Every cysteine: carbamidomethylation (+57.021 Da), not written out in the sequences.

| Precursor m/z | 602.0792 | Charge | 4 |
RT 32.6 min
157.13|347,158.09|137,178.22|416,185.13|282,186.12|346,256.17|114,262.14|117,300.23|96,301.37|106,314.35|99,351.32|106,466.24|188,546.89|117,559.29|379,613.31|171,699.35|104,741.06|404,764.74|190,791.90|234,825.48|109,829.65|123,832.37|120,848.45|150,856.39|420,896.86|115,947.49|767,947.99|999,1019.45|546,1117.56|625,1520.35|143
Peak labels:
m/z 1117.56: y10+
m/z 559.29: y10++
m/z 466.24: y13+++ +AAH
m/z 791.90: y15++ +SV
m/z 848.45: y16++ +I
m/z 947.49: y18++ +PT
m/z 741.06: y22+++
m/z 764.74: y23+++ +A
m/z 185.13: b2+ +LA
m/z 256.17: b3+ +A
m/z 158.09: y1-NH3+
m/z 157.13: a2+
m/z 186.12: int(GK)
m/z 947.99: y18++ isotope
Sequences that fit: {"LAAAGKPTISVAAHPGLSNTELMR": "good, 90%"}
Elemental formula: C104H177N31O32S
Bonds covered: 8 of 23
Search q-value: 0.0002
Source protein: Short chain dehydrogenase (MSMEG_0863, A0QQS8)
Residues: 197-220
Taxon: Mycolicibacterium smegmatis
Order not fixed by the main ion series: A4-K6, P7-T8, S10-V11, A12-H14, P15-R24

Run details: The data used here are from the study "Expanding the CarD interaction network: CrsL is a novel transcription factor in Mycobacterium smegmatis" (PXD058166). Species: Mycolicibacterium smegmatis. The sample: material: cells; genotype: wild type (untagged); time: stationary phase (24 h); medium: Middlebrook 7H9 with 0.2% glycerol and 0.05% Tween 80; extract: anti-FLAG immunoprecipitation eluate. Proteolysis: trypsin. Instrument: Orbitrap Fusion Lumos; fragmentation: HCD.